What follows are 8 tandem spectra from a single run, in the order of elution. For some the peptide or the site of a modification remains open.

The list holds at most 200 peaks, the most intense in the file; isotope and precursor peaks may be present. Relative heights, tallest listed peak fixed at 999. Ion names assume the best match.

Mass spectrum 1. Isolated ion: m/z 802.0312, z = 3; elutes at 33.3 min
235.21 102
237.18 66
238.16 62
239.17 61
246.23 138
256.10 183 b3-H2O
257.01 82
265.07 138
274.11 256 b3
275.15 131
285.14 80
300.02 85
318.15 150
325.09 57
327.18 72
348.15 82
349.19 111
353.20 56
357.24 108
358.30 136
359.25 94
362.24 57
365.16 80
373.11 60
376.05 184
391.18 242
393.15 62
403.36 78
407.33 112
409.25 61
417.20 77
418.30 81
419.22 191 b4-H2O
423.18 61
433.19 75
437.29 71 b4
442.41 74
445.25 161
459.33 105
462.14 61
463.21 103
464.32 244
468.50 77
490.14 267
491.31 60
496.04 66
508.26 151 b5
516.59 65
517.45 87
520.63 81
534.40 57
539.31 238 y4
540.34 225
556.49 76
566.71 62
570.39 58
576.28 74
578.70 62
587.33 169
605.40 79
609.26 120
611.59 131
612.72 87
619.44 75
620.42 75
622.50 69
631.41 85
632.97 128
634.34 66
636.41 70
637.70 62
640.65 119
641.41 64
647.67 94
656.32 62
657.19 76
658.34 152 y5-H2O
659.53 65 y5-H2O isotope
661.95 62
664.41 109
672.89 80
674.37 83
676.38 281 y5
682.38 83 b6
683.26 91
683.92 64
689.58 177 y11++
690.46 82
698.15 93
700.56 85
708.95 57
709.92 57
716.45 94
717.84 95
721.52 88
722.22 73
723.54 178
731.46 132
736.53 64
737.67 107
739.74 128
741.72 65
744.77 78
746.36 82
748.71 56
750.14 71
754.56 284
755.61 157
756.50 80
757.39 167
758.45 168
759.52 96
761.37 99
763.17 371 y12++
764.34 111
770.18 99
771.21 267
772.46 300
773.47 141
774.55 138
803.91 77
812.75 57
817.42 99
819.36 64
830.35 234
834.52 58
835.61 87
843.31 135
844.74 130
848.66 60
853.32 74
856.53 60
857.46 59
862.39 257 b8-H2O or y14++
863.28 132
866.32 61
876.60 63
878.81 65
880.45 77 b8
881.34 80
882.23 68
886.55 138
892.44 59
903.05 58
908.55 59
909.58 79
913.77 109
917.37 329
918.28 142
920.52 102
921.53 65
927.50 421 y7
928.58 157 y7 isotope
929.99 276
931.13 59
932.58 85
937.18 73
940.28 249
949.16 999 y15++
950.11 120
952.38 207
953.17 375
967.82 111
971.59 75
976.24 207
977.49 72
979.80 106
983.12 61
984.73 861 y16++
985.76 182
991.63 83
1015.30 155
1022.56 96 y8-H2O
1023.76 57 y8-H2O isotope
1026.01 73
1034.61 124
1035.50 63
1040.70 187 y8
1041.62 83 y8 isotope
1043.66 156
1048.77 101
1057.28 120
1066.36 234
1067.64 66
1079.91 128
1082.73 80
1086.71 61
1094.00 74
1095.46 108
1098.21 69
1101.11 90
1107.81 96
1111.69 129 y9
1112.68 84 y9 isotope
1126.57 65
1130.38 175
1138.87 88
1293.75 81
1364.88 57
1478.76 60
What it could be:
- GDTYAC(+71.04)VVM(+15.99)HEALHNHYTQK	favoured

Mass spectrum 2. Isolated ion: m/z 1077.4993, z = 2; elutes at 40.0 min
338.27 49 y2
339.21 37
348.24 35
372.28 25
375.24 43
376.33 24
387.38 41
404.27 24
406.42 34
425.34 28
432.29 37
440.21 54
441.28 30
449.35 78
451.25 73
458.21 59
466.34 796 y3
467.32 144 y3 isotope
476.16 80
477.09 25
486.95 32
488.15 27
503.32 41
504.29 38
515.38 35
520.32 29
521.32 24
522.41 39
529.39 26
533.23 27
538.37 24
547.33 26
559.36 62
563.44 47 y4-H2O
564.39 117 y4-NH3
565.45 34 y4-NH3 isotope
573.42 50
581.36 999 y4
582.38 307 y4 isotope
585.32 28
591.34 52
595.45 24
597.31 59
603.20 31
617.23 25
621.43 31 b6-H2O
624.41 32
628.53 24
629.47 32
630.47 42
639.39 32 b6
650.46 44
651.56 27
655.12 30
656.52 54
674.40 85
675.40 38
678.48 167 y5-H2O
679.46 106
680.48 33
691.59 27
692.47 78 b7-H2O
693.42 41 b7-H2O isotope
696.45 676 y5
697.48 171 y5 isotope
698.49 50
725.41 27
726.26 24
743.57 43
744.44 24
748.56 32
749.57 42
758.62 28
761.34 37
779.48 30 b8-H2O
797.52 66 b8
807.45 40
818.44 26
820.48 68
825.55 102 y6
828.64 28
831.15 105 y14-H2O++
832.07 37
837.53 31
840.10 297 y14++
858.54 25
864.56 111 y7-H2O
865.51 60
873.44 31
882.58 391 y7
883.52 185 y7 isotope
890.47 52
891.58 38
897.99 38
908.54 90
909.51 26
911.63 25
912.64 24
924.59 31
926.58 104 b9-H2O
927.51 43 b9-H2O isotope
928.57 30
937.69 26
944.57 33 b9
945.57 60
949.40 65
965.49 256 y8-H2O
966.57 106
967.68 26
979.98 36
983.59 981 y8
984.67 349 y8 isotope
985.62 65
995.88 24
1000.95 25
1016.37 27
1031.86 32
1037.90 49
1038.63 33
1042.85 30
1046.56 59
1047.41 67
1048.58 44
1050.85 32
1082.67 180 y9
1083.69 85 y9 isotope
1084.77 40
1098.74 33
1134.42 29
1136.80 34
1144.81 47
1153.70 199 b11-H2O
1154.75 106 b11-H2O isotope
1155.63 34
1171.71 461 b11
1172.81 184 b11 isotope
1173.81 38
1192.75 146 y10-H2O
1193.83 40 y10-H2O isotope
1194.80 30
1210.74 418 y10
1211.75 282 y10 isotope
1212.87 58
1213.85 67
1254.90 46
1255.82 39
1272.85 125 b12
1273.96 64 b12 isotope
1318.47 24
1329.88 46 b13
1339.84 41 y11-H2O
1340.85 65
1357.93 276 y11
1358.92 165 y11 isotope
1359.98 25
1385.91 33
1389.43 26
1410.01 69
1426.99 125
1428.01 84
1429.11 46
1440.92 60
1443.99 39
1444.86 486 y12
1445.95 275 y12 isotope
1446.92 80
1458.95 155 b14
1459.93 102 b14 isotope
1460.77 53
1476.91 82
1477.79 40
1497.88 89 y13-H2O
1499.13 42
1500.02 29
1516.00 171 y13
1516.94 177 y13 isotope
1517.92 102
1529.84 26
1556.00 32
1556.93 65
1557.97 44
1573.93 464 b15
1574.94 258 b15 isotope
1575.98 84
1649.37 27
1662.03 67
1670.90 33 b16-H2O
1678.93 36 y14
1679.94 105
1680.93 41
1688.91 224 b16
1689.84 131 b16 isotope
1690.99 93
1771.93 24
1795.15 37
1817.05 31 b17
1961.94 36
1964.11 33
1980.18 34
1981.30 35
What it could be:
- TSTADYASFKVTGEN(+0.98)DKYR	probable
Theoretical neutral mass: 2152.9913 Da
Explained intensity: 67%
Cleavages seen: 13 of 18
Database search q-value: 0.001
Order taken from the database: T1-D5, Y18-R19

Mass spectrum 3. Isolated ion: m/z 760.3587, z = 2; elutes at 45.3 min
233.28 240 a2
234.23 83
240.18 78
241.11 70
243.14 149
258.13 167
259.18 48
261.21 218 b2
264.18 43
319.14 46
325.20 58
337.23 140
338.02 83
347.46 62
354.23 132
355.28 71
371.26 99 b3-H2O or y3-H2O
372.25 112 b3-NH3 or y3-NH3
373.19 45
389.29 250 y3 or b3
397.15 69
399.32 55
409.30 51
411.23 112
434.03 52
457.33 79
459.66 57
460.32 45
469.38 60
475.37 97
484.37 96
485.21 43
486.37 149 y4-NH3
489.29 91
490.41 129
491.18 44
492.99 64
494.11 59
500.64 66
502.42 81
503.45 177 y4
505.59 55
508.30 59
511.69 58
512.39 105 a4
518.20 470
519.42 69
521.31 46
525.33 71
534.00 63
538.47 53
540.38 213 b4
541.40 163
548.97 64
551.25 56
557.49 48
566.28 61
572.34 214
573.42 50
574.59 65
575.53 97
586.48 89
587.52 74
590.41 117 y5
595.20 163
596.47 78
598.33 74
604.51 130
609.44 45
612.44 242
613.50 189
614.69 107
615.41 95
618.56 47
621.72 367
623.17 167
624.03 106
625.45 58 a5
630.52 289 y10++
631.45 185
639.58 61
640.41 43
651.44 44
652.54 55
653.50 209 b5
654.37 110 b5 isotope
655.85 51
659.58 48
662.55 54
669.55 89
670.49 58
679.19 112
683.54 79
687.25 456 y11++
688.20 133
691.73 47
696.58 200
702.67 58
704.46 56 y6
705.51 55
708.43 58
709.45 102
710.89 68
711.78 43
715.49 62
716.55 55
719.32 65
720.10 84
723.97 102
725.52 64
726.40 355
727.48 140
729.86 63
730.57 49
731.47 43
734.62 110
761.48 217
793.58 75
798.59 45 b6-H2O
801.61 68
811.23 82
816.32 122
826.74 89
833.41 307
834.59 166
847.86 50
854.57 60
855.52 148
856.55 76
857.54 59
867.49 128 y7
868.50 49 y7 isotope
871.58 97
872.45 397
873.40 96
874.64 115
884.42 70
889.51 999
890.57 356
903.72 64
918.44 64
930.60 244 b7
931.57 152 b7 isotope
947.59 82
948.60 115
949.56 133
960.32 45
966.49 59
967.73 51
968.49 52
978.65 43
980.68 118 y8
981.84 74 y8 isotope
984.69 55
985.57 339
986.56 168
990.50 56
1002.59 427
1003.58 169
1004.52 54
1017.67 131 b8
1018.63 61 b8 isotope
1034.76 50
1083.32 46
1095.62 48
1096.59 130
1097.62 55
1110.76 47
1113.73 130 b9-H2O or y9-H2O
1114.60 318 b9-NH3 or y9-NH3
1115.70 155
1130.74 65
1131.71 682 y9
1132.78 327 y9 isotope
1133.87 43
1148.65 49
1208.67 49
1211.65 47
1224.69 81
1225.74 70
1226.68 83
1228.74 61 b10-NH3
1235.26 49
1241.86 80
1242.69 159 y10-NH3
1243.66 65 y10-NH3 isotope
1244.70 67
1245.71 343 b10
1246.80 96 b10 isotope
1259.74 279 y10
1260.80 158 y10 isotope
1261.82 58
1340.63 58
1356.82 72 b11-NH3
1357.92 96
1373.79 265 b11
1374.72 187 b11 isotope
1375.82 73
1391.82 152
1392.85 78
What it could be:
- FLQEIYNSNNQK with a sodium ion in place of a proton (+21.982 Da); the site is not settled	probable

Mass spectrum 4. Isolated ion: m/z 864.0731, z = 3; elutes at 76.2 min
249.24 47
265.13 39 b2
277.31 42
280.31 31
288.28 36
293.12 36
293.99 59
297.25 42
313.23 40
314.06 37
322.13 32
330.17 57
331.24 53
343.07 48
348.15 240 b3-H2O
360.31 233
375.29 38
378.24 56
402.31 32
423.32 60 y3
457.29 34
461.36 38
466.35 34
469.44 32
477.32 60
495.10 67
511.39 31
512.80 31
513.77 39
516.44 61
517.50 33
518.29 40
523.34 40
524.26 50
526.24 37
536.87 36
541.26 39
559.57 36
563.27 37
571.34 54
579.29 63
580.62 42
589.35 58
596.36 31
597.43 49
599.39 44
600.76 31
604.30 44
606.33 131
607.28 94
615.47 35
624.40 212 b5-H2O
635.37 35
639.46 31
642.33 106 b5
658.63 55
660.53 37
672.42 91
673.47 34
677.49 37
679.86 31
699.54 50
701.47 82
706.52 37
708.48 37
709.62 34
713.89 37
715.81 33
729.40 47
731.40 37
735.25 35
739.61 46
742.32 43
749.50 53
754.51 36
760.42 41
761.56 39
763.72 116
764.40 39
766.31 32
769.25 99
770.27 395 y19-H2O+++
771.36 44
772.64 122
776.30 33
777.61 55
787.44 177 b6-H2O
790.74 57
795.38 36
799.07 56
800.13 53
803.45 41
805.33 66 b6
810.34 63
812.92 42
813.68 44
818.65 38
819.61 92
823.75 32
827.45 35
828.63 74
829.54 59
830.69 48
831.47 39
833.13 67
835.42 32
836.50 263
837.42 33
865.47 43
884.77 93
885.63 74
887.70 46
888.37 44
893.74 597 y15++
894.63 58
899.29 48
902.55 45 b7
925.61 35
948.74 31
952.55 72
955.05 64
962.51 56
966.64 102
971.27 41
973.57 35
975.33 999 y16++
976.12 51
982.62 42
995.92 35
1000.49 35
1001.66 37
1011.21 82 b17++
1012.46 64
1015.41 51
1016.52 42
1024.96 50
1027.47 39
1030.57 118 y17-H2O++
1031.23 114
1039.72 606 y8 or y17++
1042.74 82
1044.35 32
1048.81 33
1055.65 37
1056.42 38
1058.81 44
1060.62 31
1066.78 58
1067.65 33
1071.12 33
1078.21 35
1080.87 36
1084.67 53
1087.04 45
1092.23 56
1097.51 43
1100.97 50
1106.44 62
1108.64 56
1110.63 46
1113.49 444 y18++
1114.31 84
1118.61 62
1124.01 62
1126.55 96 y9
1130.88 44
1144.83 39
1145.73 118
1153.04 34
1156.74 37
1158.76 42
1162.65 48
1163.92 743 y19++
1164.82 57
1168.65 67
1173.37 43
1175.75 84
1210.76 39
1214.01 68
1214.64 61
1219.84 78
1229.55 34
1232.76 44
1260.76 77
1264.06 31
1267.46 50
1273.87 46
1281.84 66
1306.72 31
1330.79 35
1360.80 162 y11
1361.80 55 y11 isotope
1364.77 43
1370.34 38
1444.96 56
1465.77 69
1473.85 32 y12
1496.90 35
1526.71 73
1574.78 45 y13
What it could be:
- YTTFEYPNTISFSC(+71.04)HTGFYLK	uncertain

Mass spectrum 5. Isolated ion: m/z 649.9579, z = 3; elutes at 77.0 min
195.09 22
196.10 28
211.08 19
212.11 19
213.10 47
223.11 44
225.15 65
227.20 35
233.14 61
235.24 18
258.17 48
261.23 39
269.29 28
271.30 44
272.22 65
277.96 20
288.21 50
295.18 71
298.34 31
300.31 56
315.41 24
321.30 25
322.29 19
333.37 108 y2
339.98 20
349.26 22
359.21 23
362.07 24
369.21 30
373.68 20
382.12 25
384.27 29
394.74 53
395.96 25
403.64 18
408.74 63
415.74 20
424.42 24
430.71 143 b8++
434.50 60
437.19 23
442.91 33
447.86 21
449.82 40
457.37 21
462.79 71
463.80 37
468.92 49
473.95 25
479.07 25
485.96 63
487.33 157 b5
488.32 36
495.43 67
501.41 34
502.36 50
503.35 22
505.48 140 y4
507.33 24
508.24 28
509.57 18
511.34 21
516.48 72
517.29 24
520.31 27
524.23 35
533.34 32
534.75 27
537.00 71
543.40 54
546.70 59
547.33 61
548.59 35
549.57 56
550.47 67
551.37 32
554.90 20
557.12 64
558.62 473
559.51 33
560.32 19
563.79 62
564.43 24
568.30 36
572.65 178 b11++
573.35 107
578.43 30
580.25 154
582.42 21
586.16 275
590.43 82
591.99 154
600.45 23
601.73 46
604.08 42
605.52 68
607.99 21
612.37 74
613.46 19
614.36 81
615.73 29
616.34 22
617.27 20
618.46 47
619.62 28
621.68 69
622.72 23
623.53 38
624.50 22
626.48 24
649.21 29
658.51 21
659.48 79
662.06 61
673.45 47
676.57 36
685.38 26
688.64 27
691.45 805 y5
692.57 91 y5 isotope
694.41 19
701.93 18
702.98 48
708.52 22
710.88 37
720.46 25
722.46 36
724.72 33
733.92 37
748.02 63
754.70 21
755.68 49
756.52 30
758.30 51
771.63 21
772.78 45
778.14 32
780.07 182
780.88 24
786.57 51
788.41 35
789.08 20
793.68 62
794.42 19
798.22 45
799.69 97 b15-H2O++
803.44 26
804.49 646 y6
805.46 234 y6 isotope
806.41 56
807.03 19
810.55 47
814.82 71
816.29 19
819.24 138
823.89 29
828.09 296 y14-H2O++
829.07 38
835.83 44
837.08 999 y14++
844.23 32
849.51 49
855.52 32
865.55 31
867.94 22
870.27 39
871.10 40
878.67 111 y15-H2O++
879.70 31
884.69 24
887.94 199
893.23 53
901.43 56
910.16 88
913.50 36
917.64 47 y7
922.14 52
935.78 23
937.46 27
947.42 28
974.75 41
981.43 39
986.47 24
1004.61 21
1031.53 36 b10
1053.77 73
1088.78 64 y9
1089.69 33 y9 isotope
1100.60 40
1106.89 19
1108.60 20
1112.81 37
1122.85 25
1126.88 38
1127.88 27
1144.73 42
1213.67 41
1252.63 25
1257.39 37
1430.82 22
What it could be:
- SSTPNGYDNGIIWATWK plus a calcium ion in place of two protons (+37.947 Da), site not determined	probable

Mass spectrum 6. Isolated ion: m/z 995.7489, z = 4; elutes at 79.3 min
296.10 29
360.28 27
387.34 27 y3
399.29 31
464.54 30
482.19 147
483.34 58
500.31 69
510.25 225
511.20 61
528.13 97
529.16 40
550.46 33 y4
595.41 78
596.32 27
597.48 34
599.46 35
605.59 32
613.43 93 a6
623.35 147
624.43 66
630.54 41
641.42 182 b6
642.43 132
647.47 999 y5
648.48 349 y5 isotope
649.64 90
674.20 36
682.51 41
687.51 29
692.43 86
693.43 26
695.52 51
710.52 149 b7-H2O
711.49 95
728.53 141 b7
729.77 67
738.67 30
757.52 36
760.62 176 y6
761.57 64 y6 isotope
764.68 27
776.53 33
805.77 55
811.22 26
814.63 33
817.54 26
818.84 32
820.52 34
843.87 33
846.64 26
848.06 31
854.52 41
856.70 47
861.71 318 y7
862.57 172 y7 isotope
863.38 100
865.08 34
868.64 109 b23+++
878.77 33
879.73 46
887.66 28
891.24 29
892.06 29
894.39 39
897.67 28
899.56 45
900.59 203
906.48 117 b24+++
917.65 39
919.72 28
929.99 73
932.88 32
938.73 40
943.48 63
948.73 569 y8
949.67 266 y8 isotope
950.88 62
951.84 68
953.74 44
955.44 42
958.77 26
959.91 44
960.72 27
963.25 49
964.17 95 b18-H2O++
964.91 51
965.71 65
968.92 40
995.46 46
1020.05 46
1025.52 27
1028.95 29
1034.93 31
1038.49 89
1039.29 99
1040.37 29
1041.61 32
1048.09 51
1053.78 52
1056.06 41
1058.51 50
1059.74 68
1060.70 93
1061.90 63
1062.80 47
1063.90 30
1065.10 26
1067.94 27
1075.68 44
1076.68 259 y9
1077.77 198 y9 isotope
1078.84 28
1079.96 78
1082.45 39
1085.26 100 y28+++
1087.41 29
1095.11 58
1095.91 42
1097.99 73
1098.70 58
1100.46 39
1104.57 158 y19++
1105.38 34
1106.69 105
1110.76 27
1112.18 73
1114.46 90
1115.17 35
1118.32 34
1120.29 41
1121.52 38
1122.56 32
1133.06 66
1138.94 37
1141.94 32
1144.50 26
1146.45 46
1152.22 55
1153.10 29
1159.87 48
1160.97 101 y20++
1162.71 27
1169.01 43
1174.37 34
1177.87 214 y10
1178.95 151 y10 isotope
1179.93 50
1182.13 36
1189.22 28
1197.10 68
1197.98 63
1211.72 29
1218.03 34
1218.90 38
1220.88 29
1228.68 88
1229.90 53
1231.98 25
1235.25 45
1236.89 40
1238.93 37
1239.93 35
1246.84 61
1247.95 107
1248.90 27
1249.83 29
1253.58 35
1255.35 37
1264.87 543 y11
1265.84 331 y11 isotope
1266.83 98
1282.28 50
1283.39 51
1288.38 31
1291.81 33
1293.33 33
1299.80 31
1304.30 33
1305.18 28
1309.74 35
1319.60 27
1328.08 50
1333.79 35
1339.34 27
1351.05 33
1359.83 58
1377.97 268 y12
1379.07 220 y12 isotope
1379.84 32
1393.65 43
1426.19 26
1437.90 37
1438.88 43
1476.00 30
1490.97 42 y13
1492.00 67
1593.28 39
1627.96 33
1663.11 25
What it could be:
- EGFGHLSPTGNTEFWLGNEKIHLISTQSTIPYVLR with a potassium ion in place of a proton (+37.956 Da); the site is not settled	probable

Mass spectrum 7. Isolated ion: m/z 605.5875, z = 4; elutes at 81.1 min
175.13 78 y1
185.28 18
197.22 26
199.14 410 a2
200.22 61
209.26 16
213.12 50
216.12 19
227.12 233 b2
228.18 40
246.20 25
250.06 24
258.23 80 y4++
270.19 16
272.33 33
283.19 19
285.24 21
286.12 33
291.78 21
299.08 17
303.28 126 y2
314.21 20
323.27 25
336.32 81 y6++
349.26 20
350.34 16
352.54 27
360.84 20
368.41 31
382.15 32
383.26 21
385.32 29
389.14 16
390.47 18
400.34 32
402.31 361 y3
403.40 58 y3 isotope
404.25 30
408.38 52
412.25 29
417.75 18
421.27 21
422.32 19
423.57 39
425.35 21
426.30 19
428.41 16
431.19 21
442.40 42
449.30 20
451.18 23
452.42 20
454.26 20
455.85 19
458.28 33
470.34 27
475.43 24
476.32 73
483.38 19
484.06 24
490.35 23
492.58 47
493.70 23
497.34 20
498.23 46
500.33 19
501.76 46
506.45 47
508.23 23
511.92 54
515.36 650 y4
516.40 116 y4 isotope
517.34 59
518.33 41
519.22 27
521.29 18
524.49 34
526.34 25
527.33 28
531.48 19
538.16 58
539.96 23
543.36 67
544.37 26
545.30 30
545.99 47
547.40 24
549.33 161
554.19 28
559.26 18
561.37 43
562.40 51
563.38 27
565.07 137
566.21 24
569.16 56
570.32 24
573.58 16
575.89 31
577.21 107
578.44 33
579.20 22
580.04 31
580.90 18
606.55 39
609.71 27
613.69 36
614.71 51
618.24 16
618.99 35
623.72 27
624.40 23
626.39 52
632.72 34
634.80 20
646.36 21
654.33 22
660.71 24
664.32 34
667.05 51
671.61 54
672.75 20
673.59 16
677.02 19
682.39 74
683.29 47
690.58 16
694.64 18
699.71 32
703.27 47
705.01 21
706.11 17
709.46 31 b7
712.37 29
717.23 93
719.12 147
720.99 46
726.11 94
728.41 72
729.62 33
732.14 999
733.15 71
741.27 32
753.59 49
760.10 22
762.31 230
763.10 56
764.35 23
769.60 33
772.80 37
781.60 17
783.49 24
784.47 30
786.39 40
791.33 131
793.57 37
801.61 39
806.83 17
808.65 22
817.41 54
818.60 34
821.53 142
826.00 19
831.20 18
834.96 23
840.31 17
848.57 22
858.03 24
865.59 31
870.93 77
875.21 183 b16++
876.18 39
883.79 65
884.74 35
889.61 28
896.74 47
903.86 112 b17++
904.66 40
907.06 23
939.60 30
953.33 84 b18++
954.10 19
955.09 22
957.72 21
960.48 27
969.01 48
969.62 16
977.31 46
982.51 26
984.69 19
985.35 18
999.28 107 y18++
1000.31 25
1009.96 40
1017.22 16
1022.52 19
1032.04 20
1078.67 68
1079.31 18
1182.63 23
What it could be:
- LLPVGQTVFISIETPDGVLVKR plus a calcium ion in place of two protons (+37.947 Da), site not determined	probable

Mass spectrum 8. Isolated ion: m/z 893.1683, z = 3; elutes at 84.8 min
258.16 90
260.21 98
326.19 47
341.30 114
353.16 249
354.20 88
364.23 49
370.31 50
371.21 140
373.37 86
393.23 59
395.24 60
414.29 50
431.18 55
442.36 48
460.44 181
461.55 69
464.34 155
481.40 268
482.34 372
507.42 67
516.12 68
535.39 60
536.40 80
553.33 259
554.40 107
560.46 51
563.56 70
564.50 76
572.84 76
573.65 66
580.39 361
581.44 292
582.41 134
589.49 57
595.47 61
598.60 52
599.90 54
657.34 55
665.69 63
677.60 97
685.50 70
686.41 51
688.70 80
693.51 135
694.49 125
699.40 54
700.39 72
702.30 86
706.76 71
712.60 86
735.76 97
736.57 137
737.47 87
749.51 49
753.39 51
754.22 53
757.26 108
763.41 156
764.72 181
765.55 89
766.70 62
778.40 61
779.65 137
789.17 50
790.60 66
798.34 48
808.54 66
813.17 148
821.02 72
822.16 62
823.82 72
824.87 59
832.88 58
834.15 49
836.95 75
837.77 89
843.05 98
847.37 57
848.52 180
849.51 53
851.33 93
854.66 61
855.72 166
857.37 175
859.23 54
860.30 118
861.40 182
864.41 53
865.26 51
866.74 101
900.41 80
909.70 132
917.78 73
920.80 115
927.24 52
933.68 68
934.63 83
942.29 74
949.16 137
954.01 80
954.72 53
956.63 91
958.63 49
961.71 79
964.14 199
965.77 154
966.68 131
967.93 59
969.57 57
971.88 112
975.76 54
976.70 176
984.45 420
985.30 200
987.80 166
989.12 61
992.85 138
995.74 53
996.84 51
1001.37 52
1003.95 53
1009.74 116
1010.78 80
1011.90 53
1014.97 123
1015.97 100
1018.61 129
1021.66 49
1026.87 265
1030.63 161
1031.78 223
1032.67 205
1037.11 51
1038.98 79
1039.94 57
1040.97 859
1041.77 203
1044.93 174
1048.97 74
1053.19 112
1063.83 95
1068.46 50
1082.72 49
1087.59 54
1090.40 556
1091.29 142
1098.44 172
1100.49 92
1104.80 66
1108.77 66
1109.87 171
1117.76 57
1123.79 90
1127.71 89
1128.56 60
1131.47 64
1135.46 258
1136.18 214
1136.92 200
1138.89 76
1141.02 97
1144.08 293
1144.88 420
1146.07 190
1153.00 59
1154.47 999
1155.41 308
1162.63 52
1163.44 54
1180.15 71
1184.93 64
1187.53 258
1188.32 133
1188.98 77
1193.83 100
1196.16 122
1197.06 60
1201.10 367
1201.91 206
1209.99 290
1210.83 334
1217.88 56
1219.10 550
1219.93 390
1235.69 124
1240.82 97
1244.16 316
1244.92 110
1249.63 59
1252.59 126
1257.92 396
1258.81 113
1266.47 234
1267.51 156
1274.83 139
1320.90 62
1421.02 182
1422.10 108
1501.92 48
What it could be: none found

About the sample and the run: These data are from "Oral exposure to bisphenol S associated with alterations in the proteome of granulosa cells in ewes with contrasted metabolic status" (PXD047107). The biological source of the sample is Ovis aries. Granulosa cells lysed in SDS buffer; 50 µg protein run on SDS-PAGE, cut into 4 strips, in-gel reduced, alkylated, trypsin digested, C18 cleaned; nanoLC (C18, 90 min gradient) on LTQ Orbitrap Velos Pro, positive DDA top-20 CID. Sample details: strain: Ile-de-France; material: granulosa cells from preovulatory follicles; fraction: gel band 2. Proteins were cut into peptides with trypsin. Mass spectrometer: LTQ Orbitrap Velos. MS2 resolution: low (0.5 m/z tolerance).